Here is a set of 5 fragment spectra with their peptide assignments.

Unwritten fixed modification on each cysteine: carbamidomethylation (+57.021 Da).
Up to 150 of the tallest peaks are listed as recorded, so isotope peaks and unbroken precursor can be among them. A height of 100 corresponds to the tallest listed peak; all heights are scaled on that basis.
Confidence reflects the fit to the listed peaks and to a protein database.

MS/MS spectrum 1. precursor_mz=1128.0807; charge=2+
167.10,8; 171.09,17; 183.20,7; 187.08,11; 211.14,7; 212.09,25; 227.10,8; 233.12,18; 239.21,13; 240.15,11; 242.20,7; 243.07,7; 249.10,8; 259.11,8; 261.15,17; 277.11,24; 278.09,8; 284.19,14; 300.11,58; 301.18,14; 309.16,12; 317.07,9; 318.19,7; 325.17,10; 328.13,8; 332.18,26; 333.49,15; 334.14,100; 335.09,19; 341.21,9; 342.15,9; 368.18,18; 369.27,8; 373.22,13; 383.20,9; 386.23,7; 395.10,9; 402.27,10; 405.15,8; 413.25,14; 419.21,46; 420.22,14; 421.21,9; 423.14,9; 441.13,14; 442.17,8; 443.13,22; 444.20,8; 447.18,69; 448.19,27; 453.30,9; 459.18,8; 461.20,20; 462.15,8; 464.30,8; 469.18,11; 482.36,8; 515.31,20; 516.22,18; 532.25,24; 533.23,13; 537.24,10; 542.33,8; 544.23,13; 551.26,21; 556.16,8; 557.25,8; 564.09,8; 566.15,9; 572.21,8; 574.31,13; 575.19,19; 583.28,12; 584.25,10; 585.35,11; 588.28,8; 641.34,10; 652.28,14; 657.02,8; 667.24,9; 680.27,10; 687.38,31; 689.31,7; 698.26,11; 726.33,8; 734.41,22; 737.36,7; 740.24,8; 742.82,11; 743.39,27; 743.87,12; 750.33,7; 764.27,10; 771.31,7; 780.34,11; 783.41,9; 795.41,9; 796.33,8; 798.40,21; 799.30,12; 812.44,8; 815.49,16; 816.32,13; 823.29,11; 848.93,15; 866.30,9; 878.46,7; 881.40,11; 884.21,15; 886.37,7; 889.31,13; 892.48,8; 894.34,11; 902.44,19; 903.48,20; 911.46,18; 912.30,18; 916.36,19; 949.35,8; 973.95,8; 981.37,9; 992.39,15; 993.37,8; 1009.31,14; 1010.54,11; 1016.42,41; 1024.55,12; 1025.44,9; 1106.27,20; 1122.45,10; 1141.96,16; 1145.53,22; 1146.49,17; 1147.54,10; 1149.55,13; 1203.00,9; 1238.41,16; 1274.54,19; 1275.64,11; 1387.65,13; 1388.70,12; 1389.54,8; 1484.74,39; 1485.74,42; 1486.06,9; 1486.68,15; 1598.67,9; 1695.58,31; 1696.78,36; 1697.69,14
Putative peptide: IGEFIPNPLEENSQLIEGQK
Confidence: 0.99
PTMs: none
Calculated mass: 2254.1481 Da
Protein: Protein-export membrane protein SecF (secF, Q10UU5)
Labelled peaks: 332.18 (y3) | 461.20 (y4) | 574.31 (y5) | 687.38 (y6) | 815.49 (y7) | 902.44 (y8) | 1016.42 (y9) | 1145.53 (y10) | 1274.54 (y11) | 1387.65 (y12) | 1484.74 (y13) | 742.82 (y13^2) | 1598.67 (y14) | 171.09 (b2) | 300.11 (b3) | 447.18 (b4) | 771.31 (b7) | 981.37 (b9) | 557.25 (y5-17) | 798.40 (y7-17) | 542.33 (b5-18) | 419.21 (a4) | 532.25 (a5) | 743.39 (a7) | 448.19 (b4 iso1) | 462.15 (y4 iso1) | 799.30 (y7-17 iso1) | 1146.49 (y10 iso1) | 1275.64 (y11 iso1) | 1388.70 (y12 iso1) | 1485.74 (y13 iso1)

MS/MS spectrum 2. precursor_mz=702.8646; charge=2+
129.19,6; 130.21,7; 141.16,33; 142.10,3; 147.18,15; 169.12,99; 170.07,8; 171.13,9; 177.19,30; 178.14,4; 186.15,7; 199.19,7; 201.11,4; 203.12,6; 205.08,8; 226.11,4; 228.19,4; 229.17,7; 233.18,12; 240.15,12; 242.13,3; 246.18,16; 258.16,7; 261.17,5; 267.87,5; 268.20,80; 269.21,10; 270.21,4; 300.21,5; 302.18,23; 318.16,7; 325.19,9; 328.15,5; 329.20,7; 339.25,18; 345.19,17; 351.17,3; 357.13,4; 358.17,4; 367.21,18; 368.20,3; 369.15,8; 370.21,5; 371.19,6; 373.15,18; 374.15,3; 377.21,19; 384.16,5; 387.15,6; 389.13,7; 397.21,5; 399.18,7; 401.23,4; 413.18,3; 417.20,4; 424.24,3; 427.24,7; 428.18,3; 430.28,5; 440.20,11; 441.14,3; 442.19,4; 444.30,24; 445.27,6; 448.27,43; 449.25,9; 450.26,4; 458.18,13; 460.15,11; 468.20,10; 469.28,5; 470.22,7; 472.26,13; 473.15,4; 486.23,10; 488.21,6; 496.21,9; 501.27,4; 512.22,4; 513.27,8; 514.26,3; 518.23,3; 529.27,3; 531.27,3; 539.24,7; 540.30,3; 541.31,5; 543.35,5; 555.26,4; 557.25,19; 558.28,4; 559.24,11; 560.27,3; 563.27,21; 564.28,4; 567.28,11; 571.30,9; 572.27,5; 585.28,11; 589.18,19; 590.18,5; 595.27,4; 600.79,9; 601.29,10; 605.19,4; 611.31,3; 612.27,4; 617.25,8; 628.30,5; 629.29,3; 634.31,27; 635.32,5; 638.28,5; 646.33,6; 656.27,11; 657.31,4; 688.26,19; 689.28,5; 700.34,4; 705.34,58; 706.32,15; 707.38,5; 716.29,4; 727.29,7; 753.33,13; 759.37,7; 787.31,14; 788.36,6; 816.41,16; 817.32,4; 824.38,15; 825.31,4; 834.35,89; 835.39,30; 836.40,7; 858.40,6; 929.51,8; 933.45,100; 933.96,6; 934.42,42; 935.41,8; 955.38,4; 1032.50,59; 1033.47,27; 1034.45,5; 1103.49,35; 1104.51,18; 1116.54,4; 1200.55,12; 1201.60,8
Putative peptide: GFPAVVEAADAMVK
Confidence: 0.99
PTMs: none
Calculated mass: 1403.7119 Da
Protein: Carboxysome shell protein CcmK (ccmK, Q10XY1)
Labelled peaks: 147.18 (y1) | 246.18 (y2) | 377.21 (y3) | 448.27 (y4) | 563.27 (y5) | 634.31 (y6) | 705.34 (y7) | 834.35 (y8) | 933.45 (y9) | 1032.50 (y10) | 1103.49 (y11) | 1200.55 (y12) | 600.79 (y12^2) | 205.08 (b2) | 302.18 (b3) | 373.15 (b4) | 472.26 (b5) | 571.30 (b6) | 700.34 (b7) | 228.19 (y2-18) | 229.17 (y2-17) | 617.25 (y6-17) | 816.41 (y8-18) | 753.33 (b8-18) | 824.38 (b9-18) | 177.19 (a2) | 345.19 (a4) | 444.30 (a5) | 374.15 (b4 iso1) | 449.25 (y4 iso1) | 473.15 (b5 iso1) | 564.28 (y5 iso1) | 635.32 (y6 iso1) | 706.32 (y7 iso1) | 825.31 (b9-18 iso1) | 835.39 (y8 iso1) | 1033.47 (y10 iso1) | 1104.51 (y11 iso1) | 1201.60 (y12 iso1)

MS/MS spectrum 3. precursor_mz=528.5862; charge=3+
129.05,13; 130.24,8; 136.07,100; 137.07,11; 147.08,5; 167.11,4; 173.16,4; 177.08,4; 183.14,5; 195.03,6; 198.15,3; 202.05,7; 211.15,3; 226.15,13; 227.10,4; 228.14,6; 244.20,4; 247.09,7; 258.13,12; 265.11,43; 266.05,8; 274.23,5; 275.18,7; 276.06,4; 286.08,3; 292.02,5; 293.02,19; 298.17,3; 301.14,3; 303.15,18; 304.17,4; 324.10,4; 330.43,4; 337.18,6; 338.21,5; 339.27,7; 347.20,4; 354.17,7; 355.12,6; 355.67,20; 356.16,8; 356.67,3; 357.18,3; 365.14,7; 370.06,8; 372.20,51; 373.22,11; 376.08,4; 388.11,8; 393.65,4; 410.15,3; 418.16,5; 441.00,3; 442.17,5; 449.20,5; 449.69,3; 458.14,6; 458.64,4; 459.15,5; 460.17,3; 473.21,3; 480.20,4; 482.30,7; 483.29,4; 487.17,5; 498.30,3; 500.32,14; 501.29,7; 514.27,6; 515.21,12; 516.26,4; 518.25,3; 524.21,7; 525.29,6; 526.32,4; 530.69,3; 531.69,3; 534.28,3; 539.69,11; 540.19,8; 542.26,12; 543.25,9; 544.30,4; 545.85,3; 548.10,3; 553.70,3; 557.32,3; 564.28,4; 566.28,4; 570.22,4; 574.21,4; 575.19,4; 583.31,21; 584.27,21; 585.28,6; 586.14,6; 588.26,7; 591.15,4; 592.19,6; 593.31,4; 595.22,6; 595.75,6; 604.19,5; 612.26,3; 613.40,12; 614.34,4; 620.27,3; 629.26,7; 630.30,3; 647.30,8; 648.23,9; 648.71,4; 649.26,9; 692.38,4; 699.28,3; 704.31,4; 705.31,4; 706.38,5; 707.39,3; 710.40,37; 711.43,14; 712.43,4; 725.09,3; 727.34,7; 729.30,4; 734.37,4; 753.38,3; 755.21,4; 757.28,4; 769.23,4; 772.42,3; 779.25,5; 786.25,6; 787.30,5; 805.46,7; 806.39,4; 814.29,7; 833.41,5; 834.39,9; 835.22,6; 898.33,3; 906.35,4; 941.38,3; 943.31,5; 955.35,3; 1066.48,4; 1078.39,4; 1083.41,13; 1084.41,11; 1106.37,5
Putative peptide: ISYHPEIDNPDQR
Confidence: 0.99
PTMs: none
Calculated mass: 1582.7376 Da
Protein: ABC transporter related (Tery_0331, Q119L9)
Labelled peaks: 303.15 (y2) | 418.16 (y3) | 515.21 (y4) | 258.13 (y4^2) | 629.26 (y5) | 372.20 (y6^2) | 1083.41 (y9) | 542.26 (y9^2) | 955.35 (b8) | 136.07 (imm. Y) | 516.26 (y4 iso1) | 630.30 (y5 iso1) | 1084.41 (y9 iso1)

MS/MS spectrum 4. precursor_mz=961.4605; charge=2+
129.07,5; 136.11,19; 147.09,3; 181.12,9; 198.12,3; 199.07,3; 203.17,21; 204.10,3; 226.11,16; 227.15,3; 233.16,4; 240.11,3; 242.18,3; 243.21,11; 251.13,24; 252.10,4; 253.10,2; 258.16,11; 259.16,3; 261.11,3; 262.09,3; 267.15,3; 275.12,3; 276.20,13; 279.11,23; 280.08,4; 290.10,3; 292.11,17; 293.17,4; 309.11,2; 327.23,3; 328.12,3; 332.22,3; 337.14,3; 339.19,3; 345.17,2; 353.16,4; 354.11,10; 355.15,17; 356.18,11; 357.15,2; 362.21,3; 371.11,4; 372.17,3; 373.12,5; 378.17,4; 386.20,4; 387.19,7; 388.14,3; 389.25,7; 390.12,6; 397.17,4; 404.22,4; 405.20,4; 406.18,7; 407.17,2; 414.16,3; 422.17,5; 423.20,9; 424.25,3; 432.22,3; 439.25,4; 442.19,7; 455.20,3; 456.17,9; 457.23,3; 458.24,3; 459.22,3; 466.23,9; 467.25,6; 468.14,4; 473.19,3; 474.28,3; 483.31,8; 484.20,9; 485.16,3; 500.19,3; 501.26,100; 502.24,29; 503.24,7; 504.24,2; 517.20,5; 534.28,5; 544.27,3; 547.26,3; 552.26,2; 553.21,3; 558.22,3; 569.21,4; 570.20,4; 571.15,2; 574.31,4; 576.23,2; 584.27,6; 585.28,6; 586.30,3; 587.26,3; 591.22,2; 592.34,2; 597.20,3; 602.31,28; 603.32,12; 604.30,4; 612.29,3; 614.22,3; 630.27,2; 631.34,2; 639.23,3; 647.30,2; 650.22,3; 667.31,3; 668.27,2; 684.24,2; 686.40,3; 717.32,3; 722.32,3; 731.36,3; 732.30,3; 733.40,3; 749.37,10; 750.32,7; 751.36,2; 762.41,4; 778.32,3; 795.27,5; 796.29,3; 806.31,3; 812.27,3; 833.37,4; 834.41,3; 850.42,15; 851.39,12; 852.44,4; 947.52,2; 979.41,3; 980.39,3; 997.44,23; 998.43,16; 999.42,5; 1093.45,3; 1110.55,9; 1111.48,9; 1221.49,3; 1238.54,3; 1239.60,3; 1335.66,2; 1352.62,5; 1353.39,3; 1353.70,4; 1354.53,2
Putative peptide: FMYQNQIFTFTPQEK
Confidence: 0.99
PTMs: none
Calculated mass: 1920.9080 Da
Protein: Phycobilisome linker polypeptide (Tery_3909, Q10XT2)
Labelled peaks: 147.09 (y1) | 276.20 (y2) | 404.22 (y3) | 501.26 (y4) | 602.31 (y5) | 749.37 (y6) | 850.42 (y7) | 997.44 (y8) | 1110.55 (y9) | 1238.54 (y10) | 1352.62 (y11) | 279.11 (b2) | 442.19 (b3) | 570.20 (b4) | 684.24 (b5) | 812.27 (b6) | 129.07 (y1-18) | 258.16 (y2-18) | 386.20 (y3-18) | 387.19 (y3-17) | 484.20 (y4-17) | 584.27 (y5-18) | 585.28 (y5-17) | 731.36 (y6-18) | 833.37 (y7-17) | 1335.66 (y11-17) | 261.11 (b2-18) | 552.26 (b4-18) | 553.21 (b4-17) | 667.31 (b5-17) | 795.27 (b6-17) | 251.13 (a2) | 414.16 (a3) | 136.11 (imm. Y) | 485.16 (y4-17 iso1) | 502.24 (y4 iso1) | 586.30 (y5-17 iso1) | 603.32 (y5 iso1) | 796.29 (b6-17 iso1) | 834.41 (y7-17 iso1) | 998.43 (y8 iso1)

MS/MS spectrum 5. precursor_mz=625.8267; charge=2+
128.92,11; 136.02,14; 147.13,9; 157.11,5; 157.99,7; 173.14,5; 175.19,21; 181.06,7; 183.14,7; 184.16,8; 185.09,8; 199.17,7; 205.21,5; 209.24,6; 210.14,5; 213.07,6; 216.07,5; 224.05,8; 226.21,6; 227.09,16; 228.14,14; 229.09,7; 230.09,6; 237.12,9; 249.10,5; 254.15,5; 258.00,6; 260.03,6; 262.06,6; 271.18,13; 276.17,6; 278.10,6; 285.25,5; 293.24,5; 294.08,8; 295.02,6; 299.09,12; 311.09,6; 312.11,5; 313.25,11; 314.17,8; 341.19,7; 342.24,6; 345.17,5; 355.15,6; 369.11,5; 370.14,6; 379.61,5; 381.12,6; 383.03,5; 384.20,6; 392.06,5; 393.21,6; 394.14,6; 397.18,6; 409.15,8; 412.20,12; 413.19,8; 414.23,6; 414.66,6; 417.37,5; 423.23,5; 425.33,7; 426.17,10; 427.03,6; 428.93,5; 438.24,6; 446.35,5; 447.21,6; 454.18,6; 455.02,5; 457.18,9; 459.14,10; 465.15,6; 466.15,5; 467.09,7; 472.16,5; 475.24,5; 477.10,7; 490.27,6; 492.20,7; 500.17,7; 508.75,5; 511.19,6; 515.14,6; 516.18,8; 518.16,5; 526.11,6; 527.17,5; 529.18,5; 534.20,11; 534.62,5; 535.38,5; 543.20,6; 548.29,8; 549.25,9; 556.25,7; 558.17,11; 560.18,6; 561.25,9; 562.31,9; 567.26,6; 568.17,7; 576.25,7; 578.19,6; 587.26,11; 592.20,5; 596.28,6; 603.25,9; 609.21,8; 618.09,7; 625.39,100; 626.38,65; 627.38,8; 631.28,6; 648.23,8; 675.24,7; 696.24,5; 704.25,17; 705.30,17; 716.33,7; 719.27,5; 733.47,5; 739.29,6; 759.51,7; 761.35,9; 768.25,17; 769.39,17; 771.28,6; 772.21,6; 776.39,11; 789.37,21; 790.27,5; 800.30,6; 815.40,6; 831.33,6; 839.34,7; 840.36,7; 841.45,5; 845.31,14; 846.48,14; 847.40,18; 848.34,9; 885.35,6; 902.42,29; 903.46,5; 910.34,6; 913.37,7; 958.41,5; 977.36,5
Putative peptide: GGLLAAPDVYM[Oxidation]K
Confidence: 0.90
PTMs: oxidation on M11
Calculated mass: 1249.6377 Da
Protein: D-fructose 1,6-bisphosphatase class 2/sedoheptulose 1,7-bisphosphatase (Tery_0948, Q117I5)
Labelled peaks: 147.13 (y1) | 294.08 (y2) | 457.18 (y3) | 556.25 (y4) | 768.25 (y6) | 839.34 (y7) | 910.34 (y8) | 341.19 (b4) | 412.20 (b5) | 394.14 (b5-18) | 384.20 (a5) | 136.02 (imm. Y)

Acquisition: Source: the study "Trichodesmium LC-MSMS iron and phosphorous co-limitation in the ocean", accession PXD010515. Origin (species): Trichodesmium erythraeum IMS101. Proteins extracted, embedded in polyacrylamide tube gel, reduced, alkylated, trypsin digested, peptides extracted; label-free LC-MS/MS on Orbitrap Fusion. Sample conditions: strain: IMS101. Proteolysis: trypsin. The instrument used was Orbitrap Fusion. Low-resolution MS/MS; allow 0.5 m/z on fragment masses.